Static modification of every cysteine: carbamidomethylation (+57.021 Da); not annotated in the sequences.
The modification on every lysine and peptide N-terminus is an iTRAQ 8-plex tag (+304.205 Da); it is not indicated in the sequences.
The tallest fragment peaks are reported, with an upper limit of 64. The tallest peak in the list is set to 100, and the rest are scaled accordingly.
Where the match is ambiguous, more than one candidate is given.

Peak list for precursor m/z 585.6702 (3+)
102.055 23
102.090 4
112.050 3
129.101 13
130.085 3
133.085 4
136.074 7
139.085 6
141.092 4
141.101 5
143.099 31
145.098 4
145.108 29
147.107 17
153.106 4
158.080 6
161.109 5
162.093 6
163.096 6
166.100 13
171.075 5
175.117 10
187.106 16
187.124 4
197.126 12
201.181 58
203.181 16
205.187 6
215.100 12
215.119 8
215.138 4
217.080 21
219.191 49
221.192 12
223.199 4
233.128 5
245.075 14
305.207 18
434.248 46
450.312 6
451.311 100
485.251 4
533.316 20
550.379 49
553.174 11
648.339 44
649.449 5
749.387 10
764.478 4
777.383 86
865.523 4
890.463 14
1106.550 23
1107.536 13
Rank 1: EVDEITDVVK, 0.99
Elemental formula: C63[13C]14H131N17[15N]2O26
Matched intensity: 58%
Cleavages seen: 9 of 9
Observed mass: 1753.989 Da
Peptide ends: one end was not made by the enzyme
Order not fixed by the main ion series: none
Ions assigned:
| m/z | ion |
|---|---|
| 451.311 | y1 |
| 777.383 | b4 |
| 550.379 | y2 |
| 434.248 | b1 |
| 648.339 | b3 |
| 102.055 | E immonium |
| 1106.550 | b7 |
| 217.080 | TD internal |
| 533.316 | b2 |
| 305.207 | whole tag |
| 187.106 | VD-CO internal |
| 890.463 | b5 |
| 245.075 | DE internal |
| 215.100 | VD internal |
| 197.126 | IT-H2O internal |
| 749.387 | a4 |
| 649.449 | y3 |
| 865.523 | y5 |
| 764.478 | y4 |
| 215.138 | IT internal |

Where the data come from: Sample source (organism): Drosophila melanogaster. The study asks how Wolbachia (wMel) infection changes the phosphoproteome of the male reproductive system of Drosophila melanogaster, in relation to spermatogenesis. Male reproductive systems from Wolbachia-infected flies and uninfected (Wolbachia-free) flies were compared in three biological replicates each using iTRAQ labelling and phosphopeptide enrichment. Sample details: material: male reproductive system (testis, accessory gland, ejaculatory duct, ejaculatory bulb); extract: TiO2 phosphopeptide enrichment; mixed conditions: Wolbachia wMel-infected and uninfected males, 3 replicates each. The protein sample was treated with trypsin for digestion. Spectra were acquired by HCD fragmentation; the instrument was Q Exactive HF.